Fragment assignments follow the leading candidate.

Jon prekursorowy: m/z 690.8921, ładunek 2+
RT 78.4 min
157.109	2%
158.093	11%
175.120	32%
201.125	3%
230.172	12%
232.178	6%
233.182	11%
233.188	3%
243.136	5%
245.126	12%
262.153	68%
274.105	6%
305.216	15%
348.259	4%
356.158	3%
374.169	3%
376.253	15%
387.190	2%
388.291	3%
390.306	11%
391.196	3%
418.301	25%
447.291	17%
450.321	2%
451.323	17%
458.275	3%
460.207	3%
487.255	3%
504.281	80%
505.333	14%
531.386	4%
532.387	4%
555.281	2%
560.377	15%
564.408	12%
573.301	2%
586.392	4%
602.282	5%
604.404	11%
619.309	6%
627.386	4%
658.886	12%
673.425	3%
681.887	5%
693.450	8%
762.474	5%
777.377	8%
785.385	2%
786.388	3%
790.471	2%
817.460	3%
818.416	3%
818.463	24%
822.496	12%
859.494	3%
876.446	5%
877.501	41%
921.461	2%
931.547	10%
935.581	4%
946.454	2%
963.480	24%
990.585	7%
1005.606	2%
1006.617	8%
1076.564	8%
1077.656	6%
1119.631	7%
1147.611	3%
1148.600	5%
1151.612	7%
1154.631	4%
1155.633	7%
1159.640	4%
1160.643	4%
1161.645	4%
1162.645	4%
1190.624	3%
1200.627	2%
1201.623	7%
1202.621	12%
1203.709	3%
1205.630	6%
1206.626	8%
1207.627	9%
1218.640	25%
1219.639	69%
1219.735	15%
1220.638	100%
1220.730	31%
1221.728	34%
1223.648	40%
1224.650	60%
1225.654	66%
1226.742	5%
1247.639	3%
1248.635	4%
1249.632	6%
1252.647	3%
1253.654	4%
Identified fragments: 175.120: y1, 262.153: y2, 391.196: y3, 504.281: y4, 619.309: y5, 777.377: y7, 876.446: y8, 963.480: y9, 418.301: b1, 505.333: b2, 604.404: b3, 762.474: b5, 877.501: b6, 990.585: b7, 1119.631: b8, 157.109: y1-H2O, 158.093: y1-NH3, 245.126: y2-NH3, 374.169: y3-NH3, 487.255: y4-NH3, 602.282: y5-NH3, 946.454: y9-NH3, 586.392: b3-H2O, 673.425: b4-H2O, 859.494: b6-H2O, 390.306: a1, 681.887: prec-H2O²⁺, 274.105: internal SAD, 387.190: internal SADL, 305.216: whole tag
Potential peptides:
1. (tmtpro)-LSVSADLESR - 0.99
Mods: a TMTpro tag on the N-terminus | Molecular formula: C52[13C]7H102N14[15N]2O21 | Theoretical neutral mass: 1379.7581 Da | Protein match: ATP-binding cassette sub-family F member 3 (Abcf3, Q8K268) | Position in protein: 511-520 | Protein's organism: Mus musculus

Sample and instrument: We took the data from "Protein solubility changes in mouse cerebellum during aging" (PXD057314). The specimen is from Mus musculus. Experimental condition: run type: fraction series; material: cerebellum; fraction: 64. Protease used: trypsin. The fragmentation method was HCD, and the measurements were made on Orbitrap Exploris 480.